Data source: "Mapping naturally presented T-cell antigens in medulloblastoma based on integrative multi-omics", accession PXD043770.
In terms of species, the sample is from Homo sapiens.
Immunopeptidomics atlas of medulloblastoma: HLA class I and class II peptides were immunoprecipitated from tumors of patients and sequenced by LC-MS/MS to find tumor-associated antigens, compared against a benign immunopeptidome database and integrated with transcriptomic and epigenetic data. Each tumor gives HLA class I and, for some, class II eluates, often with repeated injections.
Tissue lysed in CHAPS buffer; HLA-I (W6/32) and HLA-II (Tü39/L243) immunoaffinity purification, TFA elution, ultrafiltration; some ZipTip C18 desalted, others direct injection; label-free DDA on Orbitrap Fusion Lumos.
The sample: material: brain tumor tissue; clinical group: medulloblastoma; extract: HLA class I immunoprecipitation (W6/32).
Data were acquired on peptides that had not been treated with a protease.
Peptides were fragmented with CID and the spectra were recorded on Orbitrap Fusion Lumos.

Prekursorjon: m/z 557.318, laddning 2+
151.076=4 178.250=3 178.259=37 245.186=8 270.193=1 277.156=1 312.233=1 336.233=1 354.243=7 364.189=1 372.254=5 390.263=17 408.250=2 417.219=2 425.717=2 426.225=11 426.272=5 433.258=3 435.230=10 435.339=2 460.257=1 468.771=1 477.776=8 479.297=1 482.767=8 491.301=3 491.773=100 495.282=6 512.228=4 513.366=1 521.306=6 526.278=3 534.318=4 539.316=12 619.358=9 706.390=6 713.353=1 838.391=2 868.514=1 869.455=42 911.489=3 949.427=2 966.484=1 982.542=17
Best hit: RLYSVSYLL (almost certain)
Molecular formula: C53H84N12O14; Cleavages seen: 6 of 8; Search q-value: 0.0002; From protein: Filamin-A (FLNA, P21333); Protein positions: 2612-2620; Species: Homo sapiens; Measured neutral mass: 1112.621 Da
Fragment annotation: 245.186: y2, 270.193: b2, 277.156: LY internal, 364.189: LYS internal, 408.250: y3, 426.225: b7-H2O++, 433.258: b3, 435.230: b7++, 482.767: b8-H2O++, 491.773: b8++, 495.282: y4, 619.358: b5, 706.390: b6, 869.455: b7, 982.542: b8